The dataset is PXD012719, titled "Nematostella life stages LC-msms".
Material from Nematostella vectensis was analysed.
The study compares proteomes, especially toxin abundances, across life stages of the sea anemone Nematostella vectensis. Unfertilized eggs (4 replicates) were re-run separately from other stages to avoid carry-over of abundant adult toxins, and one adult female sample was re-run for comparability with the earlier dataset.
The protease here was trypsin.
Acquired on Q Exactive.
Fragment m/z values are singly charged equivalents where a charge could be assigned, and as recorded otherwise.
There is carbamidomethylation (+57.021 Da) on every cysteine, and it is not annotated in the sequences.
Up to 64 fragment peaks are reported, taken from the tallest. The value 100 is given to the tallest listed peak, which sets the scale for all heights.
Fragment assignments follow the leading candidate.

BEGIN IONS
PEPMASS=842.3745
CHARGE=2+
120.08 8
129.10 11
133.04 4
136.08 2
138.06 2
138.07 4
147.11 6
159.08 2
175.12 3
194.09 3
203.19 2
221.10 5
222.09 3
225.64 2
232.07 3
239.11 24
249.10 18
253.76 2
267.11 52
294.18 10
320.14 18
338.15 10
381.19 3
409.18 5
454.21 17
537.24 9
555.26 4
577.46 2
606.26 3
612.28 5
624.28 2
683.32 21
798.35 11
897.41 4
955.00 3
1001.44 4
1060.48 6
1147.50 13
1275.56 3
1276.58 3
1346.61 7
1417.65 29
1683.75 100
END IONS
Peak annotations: 120.08: immonium F | 129.10: y1-H2O | 133.04: immonium C(cam) | 136.08: immonium Y | 147.11: y1 | 159.08: internal GT | 239.11: a2 | 249.10: b2-H2O | 267.11: b2 | 294.18: y2 | 320.14: b3-H2O | 338.15: b3 | 381.19: a4 | 409.18: b4 | 454.21: y3 | 537.24: b5 | 555.26: y4 | 606.26: b6-H2O | 612.28: y5 | 683.32: y6 | 798.35: y7 | 897.41: y8 | 1001.44: b9 | 1060.48: y9 | 1147.50: y10 | 1275.56: y11 | 1346.61: y12 | 1417.65: y13 | 1683.75: p
Best hit: HEAAQSYVDAGTCFK
Conf.: 0.99
Modifications: only the fixed ones
Theoretical neutral mass: 1682.7359 Da
Intensity explained: 91%
Cleavages seen: 13 of 14
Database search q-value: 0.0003
From protein: Alpha-soluble NSF attachment protein (NEMVEDRAFT_v1g174745, A7SV93)
Position in protein: 77-91
Precursor neutral mass: 1682.734 Da
Stretches of unproven order: H1-E2